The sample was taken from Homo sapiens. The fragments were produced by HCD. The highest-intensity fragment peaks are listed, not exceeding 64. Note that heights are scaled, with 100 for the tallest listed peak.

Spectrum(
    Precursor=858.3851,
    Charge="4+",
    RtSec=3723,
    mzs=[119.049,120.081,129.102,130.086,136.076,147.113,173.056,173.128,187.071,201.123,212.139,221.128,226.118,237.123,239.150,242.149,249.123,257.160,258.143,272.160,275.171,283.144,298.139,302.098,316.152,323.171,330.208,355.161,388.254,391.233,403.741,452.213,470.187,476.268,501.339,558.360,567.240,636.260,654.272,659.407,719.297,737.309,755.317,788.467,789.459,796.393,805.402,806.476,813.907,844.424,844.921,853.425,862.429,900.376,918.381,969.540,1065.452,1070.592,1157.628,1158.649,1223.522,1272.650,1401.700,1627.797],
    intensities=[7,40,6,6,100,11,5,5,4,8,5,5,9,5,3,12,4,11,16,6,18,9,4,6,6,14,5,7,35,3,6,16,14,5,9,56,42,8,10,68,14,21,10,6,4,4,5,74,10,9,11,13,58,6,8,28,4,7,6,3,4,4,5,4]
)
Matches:
- GEGSC[Carbamidomethyl]YTSLISDIC[Carbamidomethyl]YPPQEDSTYFTGILQK isolated at M+1 (confidence 90%)
Molecular formula: C150H225N35O53S2
Calculated mass: 3428.5428 Da
Intensity explained: 83%
Bond coverage: 15 of 29
From protein: Reticulon-1 (RTN1, Q16799)
Position in protein: 100-129
Neutral mass: 3429.511 Da (M+1 peak)
Peak labels: {"120.081": "F immonium", "129.102": "y1-H2O+", "130.086": "y1-NH3+", "136.076": "Y immonium", "147.113": "y1+", "173.128": "internal SL-CO", "187.071": "b2+", "201.123": "internal SL", "221.128": "internal FT-CO", "226.118": "internal PQ", "242.149": "internal LQ", "249.123": "internal FT", "257.160": "y2-H2O+", "258.143": "y2-NH3+", "272.160": "internal TGI", "275.171": "y2+", "298.139": "internal ISD-H2O", "316.152": "internal ISD", "323.171": "internal PPQ", "330.208": "y6++", "355.161": "internal PQE", "388.254": "y3+", "403.741": "y7++", "452.213": "internal PPQE", "470.187": "internal PQED", "476.268": "y8-H2O++", "501.339": "y4+", "558.360": "y5+", "567.240": "internal PPQED", "654.272": "internal PPQEDS", "659.407": "y6+", "788.467": "y7-H2O+", "806.476": "y7+", "813.907": "y14++", "853.425": "y15-H2O++", "862.429": "y15++", "969.540": "y8+", "1070.592": "y9+", "1157.628": "y10+", "1272.650": "y11+", "1401.700": "y12+"}